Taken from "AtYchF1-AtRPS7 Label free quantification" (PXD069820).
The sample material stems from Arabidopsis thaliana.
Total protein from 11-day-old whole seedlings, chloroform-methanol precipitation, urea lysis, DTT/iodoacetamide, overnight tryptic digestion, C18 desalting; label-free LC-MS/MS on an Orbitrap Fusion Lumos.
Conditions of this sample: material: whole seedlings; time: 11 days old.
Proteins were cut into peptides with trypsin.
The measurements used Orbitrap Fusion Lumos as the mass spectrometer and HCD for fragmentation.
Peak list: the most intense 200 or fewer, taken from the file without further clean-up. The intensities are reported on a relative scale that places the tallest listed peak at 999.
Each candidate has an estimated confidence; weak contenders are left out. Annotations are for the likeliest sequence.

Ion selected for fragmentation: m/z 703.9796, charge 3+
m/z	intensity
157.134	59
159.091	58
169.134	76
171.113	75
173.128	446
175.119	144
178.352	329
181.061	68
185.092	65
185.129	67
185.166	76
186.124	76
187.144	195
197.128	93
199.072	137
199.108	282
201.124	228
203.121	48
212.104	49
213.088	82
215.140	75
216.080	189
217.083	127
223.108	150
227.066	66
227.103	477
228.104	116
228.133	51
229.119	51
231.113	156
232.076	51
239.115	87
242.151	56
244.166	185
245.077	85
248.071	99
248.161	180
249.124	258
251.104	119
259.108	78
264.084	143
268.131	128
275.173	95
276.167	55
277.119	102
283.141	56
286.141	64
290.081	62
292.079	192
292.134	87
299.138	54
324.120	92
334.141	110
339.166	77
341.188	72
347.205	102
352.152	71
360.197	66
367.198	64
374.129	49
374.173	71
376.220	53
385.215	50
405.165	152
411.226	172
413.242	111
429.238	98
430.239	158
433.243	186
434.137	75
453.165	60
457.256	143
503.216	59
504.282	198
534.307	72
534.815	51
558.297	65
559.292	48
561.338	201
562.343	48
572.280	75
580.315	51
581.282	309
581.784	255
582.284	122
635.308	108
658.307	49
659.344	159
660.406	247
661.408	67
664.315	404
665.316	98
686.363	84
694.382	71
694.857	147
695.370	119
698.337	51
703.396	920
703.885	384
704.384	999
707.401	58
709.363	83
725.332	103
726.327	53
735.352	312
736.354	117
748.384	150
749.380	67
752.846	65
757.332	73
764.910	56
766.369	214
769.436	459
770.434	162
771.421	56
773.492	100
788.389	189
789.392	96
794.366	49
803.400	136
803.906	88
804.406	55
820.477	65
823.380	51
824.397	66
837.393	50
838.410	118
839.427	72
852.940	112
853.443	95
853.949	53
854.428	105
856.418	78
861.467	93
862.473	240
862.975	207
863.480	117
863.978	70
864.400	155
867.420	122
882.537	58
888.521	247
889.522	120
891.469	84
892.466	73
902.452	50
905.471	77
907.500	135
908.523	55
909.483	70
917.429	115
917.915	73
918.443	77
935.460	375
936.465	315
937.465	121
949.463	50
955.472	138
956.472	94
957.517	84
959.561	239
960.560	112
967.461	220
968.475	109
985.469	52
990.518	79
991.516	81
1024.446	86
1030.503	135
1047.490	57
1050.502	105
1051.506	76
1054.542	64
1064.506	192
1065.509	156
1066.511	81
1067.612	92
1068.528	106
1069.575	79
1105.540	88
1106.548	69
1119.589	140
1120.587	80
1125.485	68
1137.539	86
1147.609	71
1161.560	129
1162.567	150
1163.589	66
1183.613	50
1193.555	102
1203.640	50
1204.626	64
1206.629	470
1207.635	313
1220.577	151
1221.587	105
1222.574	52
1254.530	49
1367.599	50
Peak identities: 275.173 (y3); 376.220 (y4); 433.243 (y5); 504.282 (y6); 664.315 (y7); 735.352 (y8); 864.400 (y9); 1125.485 (y11); 1254.530 (y12); 1367.599 (y13); 752.846 (y14++); 917.429 (y17++); 277.119 (b2); 856.418 (b7); 985.469 (b8); 201.124 (y2-NH3); 794.366 (y15-H2O++); 259.108 (b2-H2O); 725.332 (b6-H2O); 838.410 (b7-H2O); 967.461 (b8-H2O); 249.124 (a2); 665.316 (y7 M+1); 736.354 (y8 M+1)
Shortlist:
1) EFDLTHLETC[+57.0215]EAC[+57.0215]AGTGAK: probable
Modifications: carbamidomethylation on C10 and carbamidomethylation on C13
Molecular formula: C87H136N24O33S2
Calculated monoisotopic mass: 2108.9143 Da
Precursor mass error: +1.3 ppm
Share of listed intensity explained: 13%
Observed mass: 2108.917 Da
Order taken from the database: E1-F2, D3-T5, T9-C10, G17-K19